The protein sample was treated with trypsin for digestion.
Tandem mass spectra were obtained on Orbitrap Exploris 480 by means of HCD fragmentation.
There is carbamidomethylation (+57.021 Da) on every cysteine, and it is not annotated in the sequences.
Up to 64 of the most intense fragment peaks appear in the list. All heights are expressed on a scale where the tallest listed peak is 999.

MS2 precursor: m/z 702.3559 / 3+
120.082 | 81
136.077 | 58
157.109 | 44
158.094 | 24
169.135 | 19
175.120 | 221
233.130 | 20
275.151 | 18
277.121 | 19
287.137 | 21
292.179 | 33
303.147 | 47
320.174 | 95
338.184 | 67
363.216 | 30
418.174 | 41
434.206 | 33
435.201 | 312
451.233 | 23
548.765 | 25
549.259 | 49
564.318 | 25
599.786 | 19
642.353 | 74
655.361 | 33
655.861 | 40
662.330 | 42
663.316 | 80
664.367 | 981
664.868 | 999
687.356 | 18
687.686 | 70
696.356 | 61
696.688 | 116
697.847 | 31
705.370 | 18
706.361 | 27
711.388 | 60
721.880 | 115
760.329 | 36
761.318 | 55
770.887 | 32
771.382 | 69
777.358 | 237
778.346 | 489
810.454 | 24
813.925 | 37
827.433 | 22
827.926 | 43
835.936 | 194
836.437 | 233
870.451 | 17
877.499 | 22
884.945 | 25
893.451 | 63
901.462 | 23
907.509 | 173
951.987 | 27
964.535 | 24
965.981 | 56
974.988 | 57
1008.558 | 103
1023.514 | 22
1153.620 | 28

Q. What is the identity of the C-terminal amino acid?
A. The residue is arginine (R).

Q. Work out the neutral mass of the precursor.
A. 2104.046 Da; that is (m/z − 1.00728) times 3.

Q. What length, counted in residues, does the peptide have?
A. A total of 16 residues.

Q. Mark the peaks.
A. y1 (175.12); y3 (451.23); y4 (564.32); y5 (711.39); y6 (810.45); y7 (907.51); y8 (1008.56); y10++ (664.37); y11++ (721.88); y13++ (835.94); y14++ (893.45); y15++ (974.99); b2 (320.17); b3 (435.20); b5 (663.32); b6 (778.35); b8++ (549.26); b9++ (599.79); b11++ (697.85); b12++ (771.38); b13++ (827.93); b14++ (901.46); b15++ (965.98); y1-H2O (157.11); y1-NH3 (158.09); y2-NH3 (287.14); y3-NH3 (434.21); y10-H2O++ (655.36); y10-NH3++ (655.86); y12-NH3++ (770.89); y13-NH3++ (827.43); y14-NH3++ (884.95); b2-NH3 (303.15); b3-NH3 (418.17); b6-H2O (760.33); b6-NH3 (761.32); a2 (292.18); precursor-H2O+++ (696.36); precursor-NH3+++ (696.69); internal-FE (277.12); immonium F (120.08); immonium Y (136.08); y10++ iso1 (664.87); y13++ iso1 (836.44)

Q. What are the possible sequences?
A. RYN(deam)LDDYRTPVFIFER
Confidence in the match: 99%

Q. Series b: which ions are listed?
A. b2, b3, b5, b6, b8, b9, b11, b12, b13, b14 and b15.

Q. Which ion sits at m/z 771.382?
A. m/z: 771.382 | Ion: b12++ | Description: the first 12 residues (RYNLDDYRTPVF), charge 2+

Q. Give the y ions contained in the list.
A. y1, y3, y4, y5, y6, y7, y8, y10, y11, y13, y14 and y15.